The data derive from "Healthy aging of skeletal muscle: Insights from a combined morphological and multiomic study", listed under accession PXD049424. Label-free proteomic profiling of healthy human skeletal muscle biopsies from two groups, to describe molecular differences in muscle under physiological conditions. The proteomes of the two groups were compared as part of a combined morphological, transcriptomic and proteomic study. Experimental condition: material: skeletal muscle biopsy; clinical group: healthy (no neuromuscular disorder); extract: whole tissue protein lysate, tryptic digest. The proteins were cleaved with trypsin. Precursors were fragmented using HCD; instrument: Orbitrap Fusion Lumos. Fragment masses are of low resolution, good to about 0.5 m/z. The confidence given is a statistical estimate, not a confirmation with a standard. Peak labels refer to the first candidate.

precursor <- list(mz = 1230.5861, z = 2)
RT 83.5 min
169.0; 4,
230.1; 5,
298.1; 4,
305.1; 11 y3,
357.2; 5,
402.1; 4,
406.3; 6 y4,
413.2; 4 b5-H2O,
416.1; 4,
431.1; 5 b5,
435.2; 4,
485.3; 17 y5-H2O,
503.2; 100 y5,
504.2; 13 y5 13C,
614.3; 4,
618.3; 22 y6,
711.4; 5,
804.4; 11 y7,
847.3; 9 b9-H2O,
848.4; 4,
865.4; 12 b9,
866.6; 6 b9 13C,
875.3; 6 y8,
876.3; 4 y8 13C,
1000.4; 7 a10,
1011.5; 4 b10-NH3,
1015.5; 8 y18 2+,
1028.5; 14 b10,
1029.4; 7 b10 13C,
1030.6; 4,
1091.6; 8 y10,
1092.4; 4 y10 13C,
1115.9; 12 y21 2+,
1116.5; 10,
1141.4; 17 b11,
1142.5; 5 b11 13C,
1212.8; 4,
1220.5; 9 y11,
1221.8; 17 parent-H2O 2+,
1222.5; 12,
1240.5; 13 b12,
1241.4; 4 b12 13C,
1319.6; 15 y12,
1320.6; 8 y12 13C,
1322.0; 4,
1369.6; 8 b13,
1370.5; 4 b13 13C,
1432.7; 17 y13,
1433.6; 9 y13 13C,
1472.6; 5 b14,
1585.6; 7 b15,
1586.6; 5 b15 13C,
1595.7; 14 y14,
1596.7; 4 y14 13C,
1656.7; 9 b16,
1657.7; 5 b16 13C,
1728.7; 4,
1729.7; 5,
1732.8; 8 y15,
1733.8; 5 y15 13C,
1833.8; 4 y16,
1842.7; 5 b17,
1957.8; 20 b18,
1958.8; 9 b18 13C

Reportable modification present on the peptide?
No modifications to list.

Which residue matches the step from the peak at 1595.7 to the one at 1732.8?
Difference 137.1, in line with histidine (H) (residue mass 137.1).

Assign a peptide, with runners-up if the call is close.
NDGGSPVTHYIVECLAWDPTGTK 99%

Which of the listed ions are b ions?
b5, b9, b10, b11, b12, b13, b14, b15, b16, b17 and b18.

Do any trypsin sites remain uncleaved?
No missed sites.

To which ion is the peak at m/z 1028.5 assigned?
The m/z 1028.5 peak is b10, meaning the first 10 residues (NDGGSPVTHY), charge 1+.